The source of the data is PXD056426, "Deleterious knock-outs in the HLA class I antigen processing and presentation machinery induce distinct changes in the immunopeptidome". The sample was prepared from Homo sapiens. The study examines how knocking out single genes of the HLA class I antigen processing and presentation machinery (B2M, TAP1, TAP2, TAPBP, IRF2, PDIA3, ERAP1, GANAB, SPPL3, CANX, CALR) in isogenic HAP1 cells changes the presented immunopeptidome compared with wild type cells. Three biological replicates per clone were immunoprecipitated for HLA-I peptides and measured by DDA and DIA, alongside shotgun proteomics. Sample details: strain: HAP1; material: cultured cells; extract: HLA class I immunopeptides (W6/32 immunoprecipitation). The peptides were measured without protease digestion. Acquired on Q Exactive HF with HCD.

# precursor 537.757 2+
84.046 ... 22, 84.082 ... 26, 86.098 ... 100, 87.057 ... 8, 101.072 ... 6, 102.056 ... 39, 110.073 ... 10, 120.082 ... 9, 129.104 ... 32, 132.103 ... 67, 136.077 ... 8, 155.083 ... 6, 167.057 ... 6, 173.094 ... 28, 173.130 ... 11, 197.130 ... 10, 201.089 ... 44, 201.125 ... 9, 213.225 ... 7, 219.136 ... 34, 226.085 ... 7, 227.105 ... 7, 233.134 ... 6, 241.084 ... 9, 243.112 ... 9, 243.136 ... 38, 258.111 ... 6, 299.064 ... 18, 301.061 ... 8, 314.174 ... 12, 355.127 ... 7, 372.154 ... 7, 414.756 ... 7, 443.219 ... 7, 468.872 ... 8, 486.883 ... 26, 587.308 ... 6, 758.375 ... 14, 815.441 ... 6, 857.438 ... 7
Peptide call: AELEENQEL
Confidence: 95%
Calculated mass: 1073.4877 Da; Explained intensity: 57%; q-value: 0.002; Taxon: Homo sapiens; Stretches of unproven order: A1-E2, E5-E8
Ion assignments:
m/z 84.046: E-H2O immonium
m/z 86.098: L/I immonium
m/z 87.057: N immonium
m/z 101.072: Q immonium
m/z 102.056: E immonium
m/z 132.103: y1
m/z 173.094: a2
m/z 201.089: b2
m/z 243.112: int(NQ)
m/z 243.136: y2-H2O
m/z 258.111: int(QE)
m/z 314.174: b3
m/z 372.154: int(ENQ)
m/z 443.219: b4